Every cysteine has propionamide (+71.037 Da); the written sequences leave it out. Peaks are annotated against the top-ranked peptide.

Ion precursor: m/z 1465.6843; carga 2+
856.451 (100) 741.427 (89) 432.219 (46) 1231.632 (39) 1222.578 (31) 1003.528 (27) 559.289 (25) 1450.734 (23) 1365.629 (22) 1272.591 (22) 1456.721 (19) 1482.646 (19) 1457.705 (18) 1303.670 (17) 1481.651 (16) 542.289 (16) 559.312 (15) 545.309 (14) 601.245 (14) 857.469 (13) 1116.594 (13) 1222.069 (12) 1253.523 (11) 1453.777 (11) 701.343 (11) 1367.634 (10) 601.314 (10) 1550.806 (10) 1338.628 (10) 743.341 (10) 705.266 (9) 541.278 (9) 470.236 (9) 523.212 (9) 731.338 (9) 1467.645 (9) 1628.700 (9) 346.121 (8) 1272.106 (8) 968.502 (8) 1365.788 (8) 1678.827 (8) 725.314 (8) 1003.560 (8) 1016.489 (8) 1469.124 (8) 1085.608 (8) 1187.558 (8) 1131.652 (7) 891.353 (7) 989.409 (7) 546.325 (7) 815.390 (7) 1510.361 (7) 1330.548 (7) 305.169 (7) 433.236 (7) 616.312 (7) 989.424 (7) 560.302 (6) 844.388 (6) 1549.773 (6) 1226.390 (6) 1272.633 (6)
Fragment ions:
mz,ion
432.22,y3 +QER
545.31,y4 +I
741.43,y6 +PV
856.45,y7 +D
1003.53,y8 +F
1116.59,y9 +L
1231.63,y10 +D
1222.07,y21^2
1365.63,y24^2 +GMV
559.29,b6
616.31,b7 +G
731.34,b8 +D
989.42,b10 +EE
1253.52,b12 +TY
1481.65,b14 +EV
1628.70,b15 +F
541.28,b6-H2O
1222.58,y21^2+i
1482.65,b14+i
Candidates:
- TVGMVAGDEETYEVFADLFDPVIQER (high)
Monoisotopic mass: 2929.3692 Da
Error: -5.2 ppm
Matched intensity: 53%
Protein: Creatine kinase U-type, mitochondrial (CKMT1A, P12532)
Precursor neutral mass: 2929.354 Da
Order taken from the database: T1-V2, G3-V5, T11-Y12, E13-V14, P21-V22, Q24-R26

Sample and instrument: The origin of the sample is Homo sapiens. Experimental condition: material: cerebral cortex; clinical group: Alzheimer disease; extract: sarkosyl-insoluble fraction. The digest was prepared with trypsin. Instrument used: timsTOF Pro.